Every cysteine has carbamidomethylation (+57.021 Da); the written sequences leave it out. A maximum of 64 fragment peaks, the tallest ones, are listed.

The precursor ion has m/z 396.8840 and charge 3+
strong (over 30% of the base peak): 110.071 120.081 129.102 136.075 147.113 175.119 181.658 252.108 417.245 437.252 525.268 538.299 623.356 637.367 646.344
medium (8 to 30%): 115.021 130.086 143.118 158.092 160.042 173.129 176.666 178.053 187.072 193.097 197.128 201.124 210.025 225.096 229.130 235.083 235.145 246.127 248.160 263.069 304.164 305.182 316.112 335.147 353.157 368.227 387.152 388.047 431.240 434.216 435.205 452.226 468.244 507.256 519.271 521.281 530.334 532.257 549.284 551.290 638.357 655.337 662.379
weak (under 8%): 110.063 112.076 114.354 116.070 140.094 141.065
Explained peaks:
- imm. H, 110.071
- y_2-NH3++, 116.070
- y_1-H2O, 129.102
- y_1-NH3, 130.086
- imm. Y, 136.075
- y_1, 147.113
- b_2-NH3, 235.083
- y_2, 248.160
- b_2, 252.108
- y_3, 305.182
- b_3-H2O, 335.147
- b_3, 353.157
- b_4-H2O, 434.216
- b_4-NH3, 435.205
- internal HTVV, 437.252
- b_4, 452.226
- y_4, 468.244
- y_5-H2O, 507.256
- y_5, 525.268
- b_5, 551.290
- y_6, 638.357
Plausible peptides:
* NHTVVIGYGTK [secure]
Theoretical neutral mass: 1187.6299 Da
Error: +0.3 ppm
Bond coverage: 9 of 10
Protein match: Possible transmembrane cation transporter (Rv3200c, O53346)
Residues: 147-157
Species: Mycobacterium tuberculosis

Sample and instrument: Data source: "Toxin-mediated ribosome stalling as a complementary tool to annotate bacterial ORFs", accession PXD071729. Sample origin: Mycobacterium tuberculosis H37Rv. Protein digestion was performed with trypsin. What were the spectra measured on? Orbitrap Eclipse.